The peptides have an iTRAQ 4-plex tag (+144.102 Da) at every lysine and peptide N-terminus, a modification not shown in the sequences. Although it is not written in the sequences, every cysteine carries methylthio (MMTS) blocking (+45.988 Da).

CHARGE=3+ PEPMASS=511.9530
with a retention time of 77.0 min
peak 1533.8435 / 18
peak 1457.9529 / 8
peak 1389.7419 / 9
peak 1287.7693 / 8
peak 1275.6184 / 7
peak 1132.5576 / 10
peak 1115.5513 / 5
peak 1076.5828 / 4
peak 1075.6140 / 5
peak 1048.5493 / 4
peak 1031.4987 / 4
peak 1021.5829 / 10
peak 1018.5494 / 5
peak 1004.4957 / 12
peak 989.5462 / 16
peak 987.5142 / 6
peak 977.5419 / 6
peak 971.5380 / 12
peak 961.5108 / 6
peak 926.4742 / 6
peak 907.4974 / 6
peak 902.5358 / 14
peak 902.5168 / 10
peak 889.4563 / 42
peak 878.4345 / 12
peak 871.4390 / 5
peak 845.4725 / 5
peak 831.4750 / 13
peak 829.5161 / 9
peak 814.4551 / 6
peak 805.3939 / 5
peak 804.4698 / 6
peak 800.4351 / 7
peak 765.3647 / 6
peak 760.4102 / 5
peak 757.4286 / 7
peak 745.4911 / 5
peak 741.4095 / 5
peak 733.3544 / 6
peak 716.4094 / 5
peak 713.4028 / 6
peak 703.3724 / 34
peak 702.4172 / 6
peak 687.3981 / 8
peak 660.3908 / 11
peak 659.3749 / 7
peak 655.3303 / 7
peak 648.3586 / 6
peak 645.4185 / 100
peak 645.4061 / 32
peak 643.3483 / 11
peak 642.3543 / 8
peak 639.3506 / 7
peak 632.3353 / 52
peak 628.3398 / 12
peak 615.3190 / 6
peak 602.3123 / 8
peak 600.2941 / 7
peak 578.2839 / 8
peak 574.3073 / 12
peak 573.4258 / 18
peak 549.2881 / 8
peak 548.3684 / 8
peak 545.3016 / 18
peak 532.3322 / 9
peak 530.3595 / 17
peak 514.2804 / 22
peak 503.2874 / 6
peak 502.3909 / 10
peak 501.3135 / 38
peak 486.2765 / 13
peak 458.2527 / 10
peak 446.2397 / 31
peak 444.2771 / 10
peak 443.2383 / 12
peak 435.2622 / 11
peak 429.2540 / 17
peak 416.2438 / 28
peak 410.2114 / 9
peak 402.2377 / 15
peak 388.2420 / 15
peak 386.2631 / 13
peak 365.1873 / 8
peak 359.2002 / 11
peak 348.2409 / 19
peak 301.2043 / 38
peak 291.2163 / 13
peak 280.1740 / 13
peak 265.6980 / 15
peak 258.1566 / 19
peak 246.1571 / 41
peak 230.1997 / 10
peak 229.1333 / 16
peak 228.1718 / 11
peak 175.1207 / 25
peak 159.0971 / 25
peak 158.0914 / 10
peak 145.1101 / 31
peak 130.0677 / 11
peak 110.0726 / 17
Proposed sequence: LKDWASVAEAR
Conf.: 99%
Mods: only the fixed ones
Error: -11.9 ppm
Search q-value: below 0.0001
Protein match: Inorganic pyrophosphatase (ppa, B7J515)
Taxon: Acidithiobacillus ferrooxidans
Neutral mass: 1532.837 Da
Order not shown by the fragments: L1-K2, A8-E9
Peak labels:
whole tag	145.1101
y1-NH3	158.0914
y1	175.1207
y2-NH3	229.1333
a1	230.1997
y2	246.1571
b2(2+)	265.6980
b4(2+)	416.2438
y4	446.2397
b6-H2O(2+)	486.2765
a2	502.3909
y5	545.3016
internal KDW	574.3073
y6-NH3	615.3190
y6	632.3353
b3	645.4185
y7	703.3724
b4-NH3	814.4551
y8-H2O	871.4390
y8	889.4563
b5	902.5358
b6-H2O	971.5380
b6	989.5462
y9	1004.4957

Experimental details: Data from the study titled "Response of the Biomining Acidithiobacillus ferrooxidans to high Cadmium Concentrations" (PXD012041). This sample is of Acidithiobacillus ferrooxidans ATCC 53993 origin. The study asks how the biomining acidophile Acidithiobacillus ferrooxidans ATCC 53993 copes with high cadmium concentrations. Cells grown without cadmium, cells adapted to 100 mM CdSO4 and cells given a 60 min shock in 75 mM CdSO4 were compared by iTRAQ 4-plex quantitative proteomics. The three labelled samples were pooled into one mix, which was injected three times as technical replicates. Sample details: strain: ATCC 53993; material: cells; itraq mix: control (114), adapted to 100 mM CdSO4 (115), 60 min shock in 75 mM CdSO4 (116). Peptides were produced with trypsin as the protease. Mass spectrometer used: TripleTOF 5600.